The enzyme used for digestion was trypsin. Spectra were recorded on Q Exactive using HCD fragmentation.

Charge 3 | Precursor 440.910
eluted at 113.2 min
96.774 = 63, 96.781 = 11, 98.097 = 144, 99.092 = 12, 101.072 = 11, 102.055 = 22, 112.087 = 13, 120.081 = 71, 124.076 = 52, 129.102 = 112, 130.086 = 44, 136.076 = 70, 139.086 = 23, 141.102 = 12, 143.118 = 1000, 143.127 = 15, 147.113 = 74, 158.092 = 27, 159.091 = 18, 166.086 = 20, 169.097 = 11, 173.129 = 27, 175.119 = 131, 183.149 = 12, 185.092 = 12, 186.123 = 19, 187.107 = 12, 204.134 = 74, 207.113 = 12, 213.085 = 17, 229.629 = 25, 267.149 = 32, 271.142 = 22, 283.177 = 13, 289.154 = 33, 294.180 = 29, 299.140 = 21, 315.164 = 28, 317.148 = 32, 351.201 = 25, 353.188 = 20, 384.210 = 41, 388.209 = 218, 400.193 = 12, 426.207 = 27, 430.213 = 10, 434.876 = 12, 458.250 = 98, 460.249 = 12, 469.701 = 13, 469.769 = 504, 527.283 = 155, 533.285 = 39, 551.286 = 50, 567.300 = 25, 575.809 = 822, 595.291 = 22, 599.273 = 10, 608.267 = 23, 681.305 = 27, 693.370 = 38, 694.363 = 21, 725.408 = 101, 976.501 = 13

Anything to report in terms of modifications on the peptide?
Affirmative: carbamidomethylation on the N-terminus.

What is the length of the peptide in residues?
Peptide length = 11 residues.

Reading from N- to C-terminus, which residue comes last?
R, that is, arginine.

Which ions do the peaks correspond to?
112.087: immonium R-NH3, 141.102: int PA-CO, 143.118: a1, 158.092: y1-NH3, 159.091: immonium W, 169.097: int PA, 175.119: y1, 185.092: int PD-CO, 213.085: int PD, 229.629: y3(2+), 384.210: y10(3+), 426.207: int PDGR, 458.250: y3, 469.769: y8(2+), 527.283: y9(2+), 567.300: y10-NH3(2+), 575.809: y10(2+), 693.370: b6, 725.408: y6

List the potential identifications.
1. [Carbamidomethyl]-LPDGRPAVPWR: fairly high, 90%